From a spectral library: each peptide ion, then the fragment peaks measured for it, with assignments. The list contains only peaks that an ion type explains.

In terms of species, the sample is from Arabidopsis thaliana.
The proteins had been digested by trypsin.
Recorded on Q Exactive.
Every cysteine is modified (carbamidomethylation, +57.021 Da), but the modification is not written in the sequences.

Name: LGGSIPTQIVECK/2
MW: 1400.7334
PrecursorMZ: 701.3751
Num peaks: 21
101.071 131 Imm-Q
129.102 561 y1-H2O
130.086 198 y1-NH3
147.112 304 y1
171.113 421 b2
200.139 150 a3
202.082 121 int(GGS)
228.134 272 b3
287.171 253 a4
297.155 940 b4-H2O
307.143 323 y2
309.155 202 int(PTQ-H2O)
315.165 387 b4
327.166 493 int(PTQ)
418.176 117 y3-H2O
436.184 117 y3
440.250 435 int(IPTQ)
535.254 289 y4
539.317 119 int(PTQIV)
648.337 78 y5
974.495 999 y8
Probability correct: 99%